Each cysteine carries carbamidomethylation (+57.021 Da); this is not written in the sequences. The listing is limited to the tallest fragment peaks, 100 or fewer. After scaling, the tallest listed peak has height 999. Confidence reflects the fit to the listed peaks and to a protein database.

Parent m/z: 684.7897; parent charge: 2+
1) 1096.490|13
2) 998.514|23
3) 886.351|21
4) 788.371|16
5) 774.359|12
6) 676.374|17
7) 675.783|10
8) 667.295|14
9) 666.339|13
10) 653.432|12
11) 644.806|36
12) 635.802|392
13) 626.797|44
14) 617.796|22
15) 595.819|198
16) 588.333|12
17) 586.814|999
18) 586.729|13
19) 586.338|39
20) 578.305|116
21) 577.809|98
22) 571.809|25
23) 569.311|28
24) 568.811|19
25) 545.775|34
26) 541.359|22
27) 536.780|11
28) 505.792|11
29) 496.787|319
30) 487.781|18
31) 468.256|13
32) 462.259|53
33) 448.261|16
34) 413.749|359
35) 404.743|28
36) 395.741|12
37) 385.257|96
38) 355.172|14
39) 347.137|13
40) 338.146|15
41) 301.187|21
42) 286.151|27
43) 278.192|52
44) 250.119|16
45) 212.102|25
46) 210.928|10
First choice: (pyro)-QS(ph)PS(ph)PSTRPIR
Match probability: 0.70
Lower-ranked matches: (pyro)-QS(ph)PSPS(ph)TRPIR - 0.20; (pyro)-QS(ph)PSPST(ph)RPIR - 0.10
The site of the modification is ambiguous.
Organism: Homo sapiens
Interpreted peaks for the leading candidate: 385.257 [y3] | 404.743 [y7-H2O^2] | 413.749 [y7^2] | 448.261 [y8-H3PO4^2] | 496.787 [y9-H3PO4^2] | 541.359 [y4] | 545.775 [y9^2] | 635.802 [precursor-H3PO4^2] | 675.783 [precursor-H2O^2] | 886.351 [b8-H3PO4] | 1096.490 [b10-H3PO4]

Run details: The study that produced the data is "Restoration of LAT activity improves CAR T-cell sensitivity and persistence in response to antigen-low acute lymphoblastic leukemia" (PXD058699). The sample comes from Homo sapiens. The sample: strain: Jurkat (CD22BBz CAR clone) co-incubated with NALM6; material: cells; time: 15 min co-incubation; extract: phosphopeptides (TiO2 and Fe-NTA enrichment); fraction: high pH fraction 11. Cleavage enzyme: trypsin. Fragmentation was carried out by HCD, with Q Exactive HF-X as the instrument.